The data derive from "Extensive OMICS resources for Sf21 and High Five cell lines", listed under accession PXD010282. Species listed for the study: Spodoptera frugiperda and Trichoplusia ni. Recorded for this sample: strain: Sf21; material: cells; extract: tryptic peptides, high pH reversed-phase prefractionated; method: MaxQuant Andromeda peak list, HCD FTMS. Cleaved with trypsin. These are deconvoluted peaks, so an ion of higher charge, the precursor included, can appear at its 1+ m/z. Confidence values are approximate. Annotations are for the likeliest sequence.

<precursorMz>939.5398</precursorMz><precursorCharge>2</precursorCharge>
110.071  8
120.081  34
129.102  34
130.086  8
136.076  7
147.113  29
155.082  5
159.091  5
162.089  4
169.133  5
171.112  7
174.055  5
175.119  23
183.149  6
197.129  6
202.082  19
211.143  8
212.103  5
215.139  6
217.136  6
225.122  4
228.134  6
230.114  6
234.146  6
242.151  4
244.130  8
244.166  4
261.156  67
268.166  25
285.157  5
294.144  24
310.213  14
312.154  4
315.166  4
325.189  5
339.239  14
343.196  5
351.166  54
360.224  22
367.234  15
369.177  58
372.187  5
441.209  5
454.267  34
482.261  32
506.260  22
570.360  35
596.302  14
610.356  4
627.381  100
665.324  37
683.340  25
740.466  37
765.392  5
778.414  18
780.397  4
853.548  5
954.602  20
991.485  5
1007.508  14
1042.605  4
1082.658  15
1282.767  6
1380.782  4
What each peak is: 147.113 y(1)+ +K | 261.156 y(2)+ +N | 360.224 y(3)+ +V | 570.360 y(5)+ +PL | 627.381 y(6)+ +G | 740.466 y(7)+ +I | 853.548 y(8)+ +I | 954.602 y(9)+ +T | 1082.658 y(10)+ +Q | 1282.767 y(12)+ +SL | 225.122 b(2)+ +[-17.0265]-QL | 312.154 b(3)+ +S | 369.177 b(4)+ +G | 482.261 b(5)+ +L | 596.302 b(6)+ +N | 683.340 b(7)+ +S | 129.102 y(1)-H2O+ | 130.086 y(1)-NH3+ | 244.130 y(2)-NH3+ | 343.196 y(3)-NH3+ | 610.356 y(6)-NH3+ | 294.144 b(3)-H2O+ | 351.166 b(4)-H2O+ | 665.324 b(7)-H2O+ | 778.414 b(8)-H2O+ | 1007.508 b(10)-H2O+ | 197.129 a(2)+ | 454.267 a(5)+ | 155.082 int. GP | 171.112 int. GL | 183.149 int. PL-CO | 202.082 int. NS | 211.143 int. PL | 212.103 int. QT-H2O | 215.139 int. TI | 228.134 int. LN | 230.114 int. QT | 242.151 int. LQ | 268.166 int. IGP | 285.157 int. GLN | 310.213 int. PLV | 315.166 int. LNS | 367.234 int. GPLV | 372.187 int. SGLN
Top candidate: [-17.0265]-QLSGLNSLQTIIGPLVNK 99%
Mods: cyclisation to pyroglutamate on the N-terminus; Elemental formula: C84H144N22O26; Precursor error: +1.5 ppm; Explained intensity: 83%; Bonds covered: 15 of 17; Order not shown by the fragments: Q1-L2, P14-L15